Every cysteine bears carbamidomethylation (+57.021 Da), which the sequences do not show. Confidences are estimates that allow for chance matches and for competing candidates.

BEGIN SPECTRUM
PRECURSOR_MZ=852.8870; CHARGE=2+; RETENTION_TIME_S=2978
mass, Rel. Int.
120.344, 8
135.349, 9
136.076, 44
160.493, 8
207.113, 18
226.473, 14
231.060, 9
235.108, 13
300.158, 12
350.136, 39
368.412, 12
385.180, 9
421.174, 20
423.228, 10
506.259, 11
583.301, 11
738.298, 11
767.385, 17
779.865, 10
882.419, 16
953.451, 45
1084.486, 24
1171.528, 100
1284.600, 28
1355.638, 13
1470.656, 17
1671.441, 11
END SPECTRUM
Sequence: YADALSMADNVMTFR, 0.99
Mods: none | Chemical formula: C73H113N19O24S2 | Theoretical neutral mass: 1703.7647 Da | Intensity explained: 75% | Bond coverage: 9 of 14 | Order not shown by the fragments: Y1-A2, N10-M12, T13-R15
Fragment assignments: 136.076 -> Y immonium; 207.113 -> a2; 235.108 -> b2; 350.136 -> b3; 421.174 -> b4; 423.228 -> y3; 767.385 -> y6; 882.419 -> y7; 953.451 -> y8; 1084.486 -> y9; 1171.528 -> y10; 1284.600 -> y11; 1355.638 -> y12; 1470.656 -> y13

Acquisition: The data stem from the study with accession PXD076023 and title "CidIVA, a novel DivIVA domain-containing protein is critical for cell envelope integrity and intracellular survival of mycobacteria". Conditions of this sample: organism: Mycobacterium smegmatis; material: cell lysate immunoprecipitate; treatment: anti-FLAG pull-down; time: 12 h growth. enzyme=trypsin. Instrument and fragmentation method: orbitrap, HCD.